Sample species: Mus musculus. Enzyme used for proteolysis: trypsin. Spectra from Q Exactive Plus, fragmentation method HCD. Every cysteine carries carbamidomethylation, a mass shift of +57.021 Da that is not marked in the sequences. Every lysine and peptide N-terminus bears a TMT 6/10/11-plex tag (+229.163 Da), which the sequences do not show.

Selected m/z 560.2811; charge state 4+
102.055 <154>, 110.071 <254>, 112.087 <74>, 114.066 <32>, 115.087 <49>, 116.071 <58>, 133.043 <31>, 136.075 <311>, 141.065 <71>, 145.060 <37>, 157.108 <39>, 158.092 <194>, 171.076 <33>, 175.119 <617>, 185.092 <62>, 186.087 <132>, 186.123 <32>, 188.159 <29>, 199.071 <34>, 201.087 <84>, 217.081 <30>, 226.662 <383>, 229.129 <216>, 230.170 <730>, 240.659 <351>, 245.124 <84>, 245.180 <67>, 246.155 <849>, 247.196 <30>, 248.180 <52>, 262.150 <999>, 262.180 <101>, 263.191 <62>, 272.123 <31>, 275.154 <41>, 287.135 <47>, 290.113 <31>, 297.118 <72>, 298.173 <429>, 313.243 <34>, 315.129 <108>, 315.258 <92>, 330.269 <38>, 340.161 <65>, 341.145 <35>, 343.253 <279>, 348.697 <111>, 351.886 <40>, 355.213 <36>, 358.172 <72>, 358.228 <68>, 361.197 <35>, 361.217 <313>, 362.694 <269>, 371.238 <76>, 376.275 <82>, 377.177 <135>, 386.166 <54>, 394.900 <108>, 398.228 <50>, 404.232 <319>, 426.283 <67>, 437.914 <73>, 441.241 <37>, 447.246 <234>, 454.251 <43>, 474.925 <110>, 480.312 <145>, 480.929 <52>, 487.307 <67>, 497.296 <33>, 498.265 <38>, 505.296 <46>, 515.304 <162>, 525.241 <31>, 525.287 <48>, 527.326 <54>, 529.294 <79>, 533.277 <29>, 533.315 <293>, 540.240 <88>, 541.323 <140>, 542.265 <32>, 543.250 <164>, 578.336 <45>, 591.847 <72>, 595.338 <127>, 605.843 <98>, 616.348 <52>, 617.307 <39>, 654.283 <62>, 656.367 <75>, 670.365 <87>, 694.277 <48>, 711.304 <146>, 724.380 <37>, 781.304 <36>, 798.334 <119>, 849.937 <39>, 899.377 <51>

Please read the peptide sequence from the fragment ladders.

In neutral form, the 4+ precursor at m/z 560.2811 has a mass of 2237.095 Da.

The y-ion series, read from the C-terminus, with a start of 19.018 (water plus a proton):
y1 175.119: +156.101 = R
y2 262.150: +87.031 = S
y3 377.177: +115.027 = D
y4 540.240: +163.063 = Y
y5 654.283: +114.043 = N
y6 711.304: +57.021 = G
y7 798.334: +87.030 = S
y8 899.377: +101.043 = T
Whole peptide (MH+) minus the last y ion: 1338.73 = a gap (residues unknown)

b series, reading in from the N-terminus, initial value a proton (1.007):
b1 343.253: +342.246 = L/I with the terminal +229.16
b2 480.312: +137.059 = H
b3 595.338: +115.026 = D
b4 724.380: +129.042 = E

From b 724.380, y 899.377 and the neutral mass: 615.35 = a gap (residues unknown)

Putting the steps together: LHDE<615.35>TSGNYDSR. This is not a full sequence. L is written for L/I.

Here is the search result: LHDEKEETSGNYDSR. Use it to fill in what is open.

K(tmt)EE weighs 615.343, for the gap of 615.35.
Peptide mass: 2237.097 Da (calculated).

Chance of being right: 0.99
What each peak is: [(175.12, "y1"), (262.15, "y2"), (377.18, "y3"), (540.24, "y4"), (654.28, "y5"), (711.30, "y6"), (798.33, "y7"), (899.38, "y8"), (343.25, "b1"), (480.31, "b2"), (240.66, "b2(2+)"), (595.34, "b3"), (298.17, "b3(2+)"), (724.38, "b4"), (362.69, "b4(2+)"), (541.32, "b5(2+)"), (361.22, "b5(3+)"), (605.84, "b6(2+)"), (404.23, "b6(3+)"), (670.37, "b7(2+)"), (447.25, "b7(3+)"), (480.93, "b8(3+)"), (849.94, "b11(2+)"), (157.11, "y1-H2O"), (158.09, "y1-NH3"), (245.12, "y2-NH3"), (694.28, "y6-NH3"), (781.30, "y7-NH3"), (315.26, "a1"), (145.06, "int. SG"), (487.31, "int. EK"), (616.35, "int. EKE"), (102.06, "Imm-E"), (110.07, "Imm-H"), (112.09, "Imm-R-NH3"), (136.08, "Imm-Y"), (230.17, "intact tag")]